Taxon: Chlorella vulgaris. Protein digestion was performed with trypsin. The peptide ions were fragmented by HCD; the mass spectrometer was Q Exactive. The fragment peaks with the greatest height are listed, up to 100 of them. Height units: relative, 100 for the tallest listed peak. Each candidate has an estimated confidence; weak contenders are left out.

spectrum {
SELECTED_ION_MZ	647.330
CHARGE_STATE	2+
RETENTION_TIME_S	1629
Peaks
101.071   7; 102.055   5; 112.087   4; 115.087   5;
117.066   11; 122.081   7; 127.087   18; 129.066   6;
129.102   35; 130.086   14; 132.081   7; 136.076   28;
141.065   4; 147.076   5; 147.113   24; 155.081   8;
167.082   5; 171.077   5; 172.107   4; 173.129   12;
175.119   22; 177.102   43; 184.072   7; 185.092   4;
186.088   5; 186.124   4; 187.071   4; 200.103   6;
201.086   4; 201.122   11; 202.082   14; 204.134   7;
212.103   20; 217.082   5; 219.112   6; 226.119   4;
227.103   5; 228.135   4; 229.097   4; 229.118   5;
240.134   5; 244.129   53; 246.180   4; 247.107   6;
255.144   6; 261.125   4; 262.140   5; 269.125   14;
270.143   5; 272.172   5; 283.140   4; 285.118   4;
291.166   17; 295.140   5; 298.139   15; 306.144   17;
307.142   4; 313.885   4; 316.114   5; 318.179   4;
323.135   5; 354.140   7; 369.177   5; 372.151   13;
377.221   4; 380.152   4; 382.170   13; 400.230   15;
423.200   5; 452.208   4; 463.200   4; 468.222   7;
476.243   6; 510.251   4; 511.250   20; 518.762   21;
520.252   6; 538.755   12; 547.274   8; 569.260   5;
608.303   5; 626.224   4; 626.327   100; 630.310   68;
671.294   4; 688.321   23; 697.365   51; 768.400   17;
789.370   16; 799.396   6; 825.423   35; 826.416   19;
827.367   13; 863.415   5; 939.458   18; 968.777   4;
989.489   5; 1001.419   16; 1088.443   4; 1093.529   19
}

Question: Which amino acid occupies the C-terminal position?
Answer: Arginine (R).

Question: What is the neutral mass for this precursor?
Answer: 1292.645 Da, the result of (m/z minus 1.00728) times 2.

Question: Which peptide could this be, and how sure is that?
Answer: VTGPNGAAPEGAPR (prob. 99%)

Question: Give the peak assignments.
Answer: 175.119 y1; 272.172 y2; 400.230 y4; 626.327 y6; 697.365 y7; 768.400 y8; 825.423 y9; 939.458 y10; 518.762 y11^2+; 1093.529 y12; 547.274 y12^2+; 201.122 b2; 255.144 y2-NH3; 510.251 y11-NH3^2+; 538.755 y12-NH3^2+; 240.134 b3-H2O; 452.208 b5-NH3; 173.129 a2; 200.103 internal GAA; 226.119 internal GAP; 269.125 internal GPN; 298.139 internal APE; 369.177 internal AAPE; 102.055 imm E; 112.087 imm R-NH3

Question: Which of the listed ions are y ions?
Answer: y1, y2, y4, y6, y7, y8, y9, y10, y11 and y12.